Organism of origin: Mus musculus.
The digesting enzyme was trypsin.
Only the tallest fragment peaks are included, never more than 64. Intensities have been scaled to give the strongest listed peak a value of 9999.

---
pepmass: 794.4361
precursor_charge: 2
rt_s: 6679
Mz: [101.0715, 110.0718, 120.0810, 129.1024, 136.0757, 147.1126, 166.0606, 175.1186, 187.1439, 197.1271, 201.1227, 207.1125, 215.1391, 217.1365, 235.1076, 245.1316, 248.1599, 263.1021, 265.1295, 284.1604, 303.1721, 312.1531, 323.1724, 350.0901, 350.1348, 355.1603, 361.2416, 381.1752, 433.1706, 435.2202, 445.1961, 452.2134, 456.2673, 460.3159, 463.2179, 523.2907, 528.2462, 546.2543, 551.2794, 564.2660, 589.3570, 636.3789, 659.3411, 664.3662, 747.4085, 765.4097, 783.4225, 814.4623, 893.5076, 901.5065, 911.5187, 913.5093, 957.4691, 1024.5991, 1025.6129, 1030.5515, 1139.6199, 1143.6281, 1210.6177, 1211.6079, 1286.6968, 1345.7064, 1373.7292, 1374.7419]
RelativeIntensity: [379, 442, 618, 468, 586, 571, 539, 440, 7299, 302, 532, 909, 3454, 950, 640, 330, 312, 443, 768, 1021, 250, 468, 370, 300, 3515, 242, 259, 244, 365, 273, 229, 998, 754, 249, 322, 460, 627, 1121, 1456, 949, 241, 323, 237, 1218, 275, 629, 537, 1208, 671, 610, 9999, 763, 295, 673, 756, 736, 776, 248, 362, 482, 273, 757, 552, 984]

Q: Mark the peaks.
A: 101.0715 = imm(Q), 120.0810 = imm(F), 129.1024 = y1-H2O, 147.1126 = y1, 187.1439 = a2, 197.1271 = b2-H2O, 201.1227 = IS internal, 207.1125 = SF-CO internal, 215.1391 = b2, 235.1076 = SF internal, 248.1599 = y2, 263.1021 = FD internal, 284.1604 = b3-H2O, 323.1724 = PPQ internal, 350.1348 = SFD internal, 355.1603 = PQE internal, 361.2416 = y3, 452.2134 = PPQE internal, 456.2673 = y8(2+), 460.3159 = y4, 463.2179 = ISFD internal, 546.2543 = b5-H2O, 551.2794 = PPQEV internal, 564.2660 = b5, 589.3570 = y5, 659.3411 = b6-H2O, 664.3662 = PPQEVL internal, 814.4623 = y7, 893.5076 = y8-H2O, 911.5187 = y8, 1024.5991 = y9, 1139.6199 = y10, 1286.6968 = y11, 1373.7292 = y12

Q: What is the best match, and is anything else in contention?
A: TISFDIPPQEVLTK - 0.99